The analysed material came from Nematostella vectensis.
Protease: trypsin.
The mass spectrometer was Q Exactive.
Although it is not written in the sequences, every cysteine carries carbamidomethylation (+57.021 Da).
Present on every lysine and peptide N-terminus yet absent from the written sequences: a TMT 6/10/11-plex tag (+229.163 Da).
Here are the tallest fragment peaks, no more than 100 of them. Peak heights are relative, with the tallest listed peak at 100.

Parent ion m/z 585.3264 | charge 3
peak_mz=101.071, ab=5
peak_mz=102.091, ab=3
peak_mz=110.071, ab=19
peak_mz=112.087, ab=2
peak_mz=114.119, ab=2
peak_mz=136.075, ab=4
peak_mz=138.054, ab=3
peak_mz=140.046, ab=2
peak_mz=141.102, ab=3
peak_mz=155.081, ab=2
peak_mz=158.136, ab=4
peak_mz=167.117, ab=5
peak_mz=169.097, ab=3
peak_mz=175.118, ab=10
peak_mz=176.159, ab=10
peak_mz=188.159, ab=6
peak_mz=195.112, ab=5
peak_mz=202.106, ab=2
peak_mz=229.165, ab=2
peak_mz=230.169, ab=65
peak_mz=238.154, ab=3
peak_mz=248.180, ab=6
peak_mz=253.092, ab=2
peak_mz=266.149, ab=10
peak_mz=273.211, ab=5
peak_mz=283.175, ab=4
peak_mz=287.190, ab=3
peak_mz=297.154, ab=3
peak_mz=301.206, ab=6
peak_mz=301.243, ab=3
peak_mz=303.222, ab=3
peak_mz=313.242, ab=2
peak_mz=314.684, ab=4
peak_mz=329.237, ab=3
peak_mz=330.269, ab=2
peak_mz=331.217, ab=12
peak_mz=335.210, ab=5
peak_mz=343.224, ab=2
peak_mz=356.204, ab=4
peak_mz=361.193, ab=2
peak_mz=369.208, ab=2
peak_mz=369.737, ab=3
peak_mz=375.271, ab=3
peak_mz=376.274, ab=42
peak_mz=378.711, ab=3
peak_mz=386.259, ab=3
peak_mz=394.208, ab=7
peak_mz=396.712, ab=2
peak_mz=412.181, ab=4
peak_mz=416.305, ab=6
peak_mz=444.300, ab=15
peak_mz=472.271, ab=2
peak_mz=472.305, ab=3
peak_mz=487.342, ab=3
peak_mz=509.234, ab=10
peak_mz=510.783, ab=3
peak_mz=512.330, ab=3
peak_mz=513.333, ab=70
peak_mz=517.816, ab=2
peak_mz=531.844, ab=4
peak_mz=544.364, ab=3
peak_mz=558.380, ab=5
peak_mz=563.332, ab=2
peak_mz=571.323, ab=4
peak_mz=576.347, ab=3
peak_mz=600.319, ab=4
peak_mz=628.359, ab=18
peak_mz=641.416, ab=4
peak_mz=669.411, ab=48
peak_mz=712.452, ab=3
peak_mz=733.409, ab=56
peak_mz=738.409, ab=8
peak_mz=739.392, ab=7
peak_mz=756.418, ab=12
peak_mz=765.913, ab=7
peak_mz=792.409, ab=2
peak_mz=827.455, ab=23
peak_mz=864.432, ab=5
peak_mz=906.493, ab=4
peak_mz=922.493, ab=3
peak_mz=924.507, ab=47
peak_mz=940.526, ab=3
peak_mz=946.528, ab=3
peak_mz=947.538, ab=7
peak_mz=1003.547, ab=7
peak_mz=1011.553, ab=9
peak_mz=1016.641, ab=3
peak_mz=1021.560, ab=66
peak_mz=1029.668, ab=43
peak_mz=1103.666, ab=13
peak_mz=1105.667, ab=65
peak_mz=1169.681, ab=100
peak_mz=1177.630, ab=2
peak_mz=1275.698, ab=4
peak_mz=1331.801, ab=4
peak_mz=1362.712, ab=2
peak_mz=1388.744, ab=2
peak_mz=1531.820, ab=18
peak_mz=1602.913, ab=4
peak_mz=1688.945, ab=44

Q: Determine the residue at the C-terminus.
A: Lysine, symbol K.

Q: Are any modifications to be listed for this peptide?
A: Affirmative: oxidation on M5.

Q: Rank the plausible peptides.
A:
1. TIAAM[Oxidation]PPAQDHK (99%)

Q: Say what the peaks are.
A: 101.071 [Q immonium] | 110.071 [H immonium] | 230.169 [cleaved tag] | 266.149 [internal PPA] | 297.154 [internal PAQ] | 303.222 [a1] | 314.684 [y3²⁺] | 331.217 [b1] | 376.274 [y1] | 378.711 [y4²⁺] | 394.208 [internal PPAQ] | 412.181 [internal PAQD] | 416.305 [a2] | 444.300 [b2] | 487.342 [a3] | 509.234 [internal PPAQD] | 513.333 [y2] | 628.359 [y3] | 669.411 [b5-CH4SO] | 733.409 [b5] | 738.409 [y4-H2O] | 739.392 [y4-NH3] | 756.418 [y4] | 827.455 [y5] | 906.493 [y6-H2O] | 924.507 [y6] | 1003.547 [y7-H2O] | 1021.560 [y7] | 1177.630 [b10-CH4SO]

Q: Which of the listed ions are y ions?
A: y1, y2, y3, y4, y5, y6 and y7.

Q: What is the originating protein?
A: Trifunctional purine biosynthetic protein adenosine-3 (NEMVEDRAFT_v1g114087, A7SD96), residues 210 to 221.